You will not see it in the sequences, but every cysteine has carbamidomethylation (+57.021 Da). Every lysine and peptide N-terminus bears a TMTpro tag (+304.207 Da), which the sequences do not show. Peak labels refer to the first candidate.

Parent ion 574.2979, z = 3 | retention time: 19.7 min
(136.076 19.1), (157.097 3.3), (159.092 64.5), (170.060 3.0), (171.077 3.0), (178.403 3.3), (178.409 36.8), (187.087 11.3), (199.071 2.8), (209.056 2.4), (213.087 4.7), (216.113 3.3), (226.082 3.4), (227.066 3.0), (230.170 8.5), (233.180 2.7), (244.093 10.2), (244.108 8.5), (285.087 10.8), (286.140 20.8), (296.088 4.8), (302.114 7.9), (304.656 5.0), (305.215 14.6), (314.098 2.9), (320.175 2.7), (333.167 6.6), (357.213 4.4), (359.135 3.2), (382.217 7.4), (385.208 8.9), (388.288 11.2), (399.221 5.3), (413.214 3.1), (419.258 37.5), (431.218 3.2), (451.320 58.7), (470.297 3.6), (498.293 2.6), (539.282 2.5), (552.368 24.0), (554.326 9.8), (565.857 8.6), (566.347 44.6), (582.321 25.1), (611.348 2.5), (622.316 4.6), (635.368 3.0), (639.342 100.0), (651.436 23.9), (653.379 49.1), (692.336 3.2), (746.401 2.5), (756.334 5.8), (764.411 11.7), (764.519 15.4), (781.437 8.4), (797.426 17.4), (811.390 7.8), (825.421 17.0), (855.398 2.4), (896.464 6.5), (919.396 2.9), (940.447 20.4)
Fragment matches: 136.076 Y immonium, 159.092 W immonium, 216.113 int(GW-CO), 244.093 int(DQ), 244.108 int(GW), 302.114 int(WD), 305.215 cleaved tag, 359.135 int(GWD), 382.217 y4-H2O(2+), 419.258 b1, 451.320 y1, 554.326 a2, 566.347 y2, 582.321 b2, 611.348 a3, 622.316 b3-NH3, 635.368 y3-H2O, 639.342 b3, 653.379 y3, 764.411 y4-NH3, 781.437 y4, 797.426 a4, 825.421 b4, 896.464 y5, 940.447 b5
Possible identities:
- NYGWDQSDK [0.99]
Mods: only the fixed ones; Formula: C64[13C]14H115N15[15N]4O24; Precursor error: +0.3 ppm; Intensity explained: 66%; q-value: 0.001; From protein: Calcyclin-binding protein (CACYBP, Q9HB71); Protein's organism: Homo sapiens; Order taken from the database: none

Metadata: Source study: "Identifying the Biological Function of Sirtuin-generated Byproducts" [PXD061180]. Taxon: Homo sapiens. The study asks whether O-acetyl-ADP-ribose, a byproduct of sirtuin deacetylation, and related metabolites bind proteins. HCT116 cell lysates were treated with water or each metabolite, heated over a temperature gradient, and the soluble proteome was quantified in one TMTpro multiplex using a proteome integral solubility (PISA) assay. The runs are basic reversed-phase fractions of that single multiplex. Conditions of this sample: strain: HCT116; material: cell lysate; extract: soluble fraction after 48-58 °C heat gradient; multiplexed treatments: water control, O-acetyl-ADP-ribose, ADP-ribose, nicotinamide, NAD, AMP (1 mM each). Proteolytic enzyme: trypsin. Acquisition details: instrument Orbitrap Fusion Lumos, fragmentation HCD.